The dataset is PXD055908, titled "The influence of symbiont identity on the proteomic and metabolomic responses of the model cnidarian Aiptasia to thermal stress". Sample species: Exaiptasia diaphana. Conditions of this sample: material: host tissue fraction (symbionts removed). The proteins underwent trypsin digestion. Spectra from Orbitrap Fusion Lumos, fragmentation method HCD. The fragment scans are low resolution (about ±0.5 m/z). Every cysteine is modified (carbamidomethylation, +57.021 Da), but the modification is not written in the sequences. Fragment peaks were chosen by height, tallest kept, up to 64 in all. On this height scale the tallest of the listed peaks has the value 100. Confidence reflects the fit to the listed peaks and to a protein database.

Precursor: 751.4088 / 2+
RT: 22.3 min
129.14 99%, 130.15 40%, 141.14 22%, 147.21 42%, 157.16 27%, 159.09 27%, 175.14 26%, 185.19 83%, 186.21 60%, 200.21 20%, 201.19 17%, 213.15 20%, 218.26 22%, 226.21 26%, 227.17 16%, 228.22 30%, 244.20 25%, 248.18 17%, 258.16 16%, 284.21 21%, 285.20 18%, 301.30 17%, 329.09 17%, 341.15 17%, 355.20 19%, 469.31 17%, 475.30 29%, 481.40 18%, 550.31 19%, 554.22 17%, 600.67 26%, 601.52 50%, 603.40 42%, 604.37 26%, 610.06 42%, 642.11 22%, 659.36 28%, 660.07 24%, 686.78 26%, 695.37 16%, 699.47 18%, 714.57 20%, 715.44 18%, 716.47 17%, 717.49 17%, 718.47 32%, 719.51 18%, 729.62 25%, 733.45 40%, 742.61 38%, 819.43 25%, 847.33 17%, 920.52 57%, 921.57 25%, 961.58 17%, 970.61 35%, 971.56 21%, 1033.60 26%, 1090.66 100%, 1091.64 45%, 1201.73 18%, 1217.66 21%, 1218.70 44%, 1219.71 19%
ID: LAVQGLTTDKHYR
Assignment confidence: 0.99
Runners-up: n/a
Modified residues: none
Molecular formula: C66H108N20O20
Calculated mass: 1500.8049 Da
Precursor error: -1.2 ppm
Matched intensity: 40%
Cleavages seen: 10 of 12
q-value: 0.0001
Protein match: Uncharacterized protein (A0A913XQA7)
Residues: 1169-1181
Species: Exaiptasia diaphana
Precursor neutral mass: 1500.803 Da
Order taken from the database: L1-A2, H11-Y12
Annotation:
157.16,a2 or y1-H2O
175.14,y1
185.19,b2
284.21,b3
469.31,b5
475.30,y3
603.40,y4
610.06,y10^2
659.36,y11^2
718.47,y5
719.51,y5 isotope
742.61,parent-H2O^2
819.43,y6
920.52,y7
921.57,y7 isotope
1033.60,y8
1090.66,y9
1091.64,y9 isotope
1218.70,y10
1219.71,y10 isotope